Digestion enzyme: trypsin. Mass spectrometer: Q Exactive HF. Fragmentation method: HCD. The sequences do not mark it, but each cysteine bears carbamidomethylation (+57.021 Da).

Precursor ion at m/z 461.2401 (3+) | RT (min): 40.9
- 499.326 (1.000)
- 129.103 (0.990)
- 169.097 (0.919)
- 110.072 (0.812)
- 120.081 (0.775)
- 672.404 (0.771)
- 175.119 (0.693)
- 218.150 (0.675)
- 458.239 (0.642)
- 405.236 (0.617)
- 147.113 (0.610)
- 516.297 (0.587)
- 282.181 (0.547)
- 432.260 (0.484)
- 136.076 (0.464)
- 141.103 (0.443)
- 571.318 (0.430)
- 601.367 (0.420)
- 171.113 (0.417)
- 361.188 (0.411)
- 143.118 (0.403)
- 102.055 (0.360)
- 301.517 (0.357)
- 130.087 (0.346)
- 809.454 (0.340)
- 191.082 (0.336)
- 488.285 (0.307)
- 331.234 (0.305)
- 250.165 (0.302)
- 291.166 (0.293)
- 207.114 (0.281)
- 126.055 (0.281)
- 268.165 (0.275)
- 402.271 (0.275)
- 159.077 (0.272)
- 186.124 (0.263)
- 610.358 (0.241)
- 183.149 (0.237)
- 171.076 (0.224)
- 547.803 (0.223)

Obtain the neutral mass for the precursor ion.
1380.698 Da, found by subtracting 1.00728 from the m/z and multiplying the difference by 3.

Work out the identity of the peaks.
* 102.055 = a1
* 110.072 = H immonium
* 175.119 = y1
* 405.236 = y7^2
* 488.285 = y4
* 547.803 = y10^2
* 601.367 = y5
* 672.404 = y6
* 809.454 = y7

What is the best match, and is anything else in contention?
1) ESADAVHALLAER | almost certain, 99%

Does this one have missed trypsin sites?
No missed sites.

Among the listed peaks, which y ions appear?
y1, y4, y5, y6, y7 and y10.

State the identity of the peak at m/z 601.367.
m/z 601.367 is assigned as y5, that is, the last 5 residues (LLAER), charge 1+.

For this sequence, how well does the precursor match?
Theory gives m/z 461.2405; the error is then -0.9 ppm.